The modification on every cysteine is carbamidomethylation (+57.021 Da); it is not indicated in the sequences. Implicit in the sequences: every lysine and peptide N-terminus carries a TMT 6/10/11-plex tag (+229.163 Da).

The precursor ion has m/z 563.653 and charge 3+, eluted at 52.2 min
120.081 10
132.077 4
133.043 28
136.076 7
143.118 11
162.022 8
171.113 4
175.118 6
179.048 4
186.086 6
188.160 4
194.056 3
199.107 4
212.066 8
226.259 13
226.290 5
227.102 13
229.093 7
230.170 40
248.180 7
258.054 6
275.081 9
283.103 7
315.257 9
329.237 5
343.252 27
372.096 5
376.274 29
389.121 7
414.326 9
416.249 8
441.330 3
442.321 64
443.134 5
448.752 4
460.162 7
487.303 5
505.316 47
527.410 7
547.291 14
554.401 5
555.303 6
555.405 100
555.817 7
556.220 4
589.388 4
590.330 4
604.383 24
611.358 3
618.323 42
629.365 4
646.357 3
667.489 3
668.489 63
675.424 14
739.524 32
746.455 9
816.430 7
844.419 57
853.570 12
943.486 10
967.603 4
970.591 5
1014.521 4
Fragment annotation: whole tag 230.170 | y1 376.274 | b1 416.249 | y2-H2O 487.303 | y2 505.316 | b2 547.291 | a3 590.330 | y3 604.383 | b3 618.323 | y4 675.424 | y5 746.455 | b5 844.419 | b6 943.486 | b7 1014.521
Proposed sequence: WMAPEVAAVEK (confidence 0.99)
Elemental formula: C72[13C]8H127N15[15N]2O20S | Monoisotopic mass: 1687.9373 Da | Backbone bonds with an ion: 9 of 10 | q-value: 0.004 | Protein match: Mitogen-activated protein kinase kinase kinase kinase 5 (MAP4K5, Q9Y4K4) | Position in protein: 181-191 | Protein's organism: Homo sapiens | Residues the ladder does not order: P4-E5

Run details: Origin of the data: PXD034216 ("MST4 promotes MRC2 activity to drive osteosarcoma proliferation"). The biological source of the sample is Homo sapiens. The sample: strain: SaOS-2; material: osteosarcoma cells; tmt mix: MST4 overexpression and empty vector control, three replicates each. Proteins were digested with trypsin. MS2 spectra: HCD, acquired on Orbitrap Fusion.